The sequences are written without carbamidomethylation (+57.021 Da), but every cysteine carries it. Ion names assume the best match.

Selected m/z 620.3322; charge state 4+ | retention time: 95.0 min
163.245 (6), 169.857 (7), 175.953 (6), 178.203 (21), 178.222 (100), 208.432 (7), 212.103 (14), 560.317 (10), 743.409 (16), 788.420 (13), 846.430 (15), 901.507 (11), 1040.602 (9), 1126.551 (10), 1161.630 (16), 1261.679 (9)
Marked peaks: 1161.630: y9, 743.409: y12++, 846.430: b6, 788.420: y6, 901.507: y7, 560.317: y4
Proposed sequence: FK(+114.04)LDLDFPNLPYLLDGK(+114.04)NK, probability 0.30
Neutral mass: 2477.300 Da

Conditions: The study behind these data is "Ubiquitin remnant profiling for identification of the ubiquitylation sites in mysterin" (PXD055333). The sample derives from Homo sapiens. The protein sample was treated with trypsin for digestion. These are HCD spectra acquired on Orbitrap Fusion Lumos.